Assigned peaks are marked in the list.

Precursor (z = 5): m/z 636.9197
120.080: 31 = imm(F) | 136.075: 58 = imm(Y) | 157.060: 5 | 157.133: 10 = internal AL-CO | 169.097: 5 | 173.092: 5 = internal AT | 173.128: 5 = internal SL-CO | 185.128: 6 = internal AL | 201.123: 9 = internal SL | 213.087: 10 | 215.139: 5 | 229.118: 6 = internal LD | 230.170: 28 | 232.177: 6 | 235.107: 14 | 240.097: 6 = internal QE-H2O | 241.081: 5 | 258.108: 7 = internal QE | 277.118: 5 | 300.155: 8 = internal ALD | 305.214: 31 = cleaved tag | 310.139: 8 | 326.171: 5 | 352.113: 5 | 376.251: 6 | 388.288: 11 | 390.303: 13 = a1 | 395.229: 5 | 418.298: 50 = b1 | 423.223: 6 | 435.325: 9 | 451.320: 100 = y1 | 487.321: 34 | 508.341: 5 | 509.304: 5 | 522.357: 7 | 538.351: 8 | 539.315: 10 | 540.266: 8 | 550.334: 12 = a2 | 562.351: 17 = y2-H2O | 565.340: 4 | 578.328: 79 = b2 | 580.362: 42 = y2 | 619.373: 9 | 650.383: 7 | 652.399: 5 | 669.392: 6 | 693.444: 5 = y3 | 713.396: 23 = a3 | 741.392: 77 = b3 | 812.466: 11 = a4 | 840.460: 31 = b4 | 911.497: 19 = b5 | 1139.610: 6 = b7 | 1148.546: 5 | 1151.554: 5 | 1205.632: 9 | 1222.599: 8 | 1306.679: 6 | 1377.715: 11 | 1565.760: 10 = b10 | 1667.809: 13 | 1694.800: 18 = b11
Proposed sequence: [+304.2071]-LC[+57.0215]YVALDFEQEMATAASSSSLEK[+304.2071] plus a sodium ion in place of a proton (+21.982 Da), site not determined
Match confidence: very likely
Close rivals: none close

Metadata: Sample from Mus musculus. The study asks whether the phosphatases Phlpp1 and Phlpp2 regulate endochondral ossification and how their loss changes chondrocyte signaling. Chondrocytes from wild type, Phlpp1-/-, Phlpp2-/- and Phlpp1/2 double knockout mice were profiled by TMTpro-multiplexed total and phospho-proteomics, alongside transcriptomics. Recorded for this sample: material: chondrocytes; extract: total protein (unenriched); fraction: 05. For digestion, trypsin was used. Spectra were acquired on Orbitrap Fusion Lumos.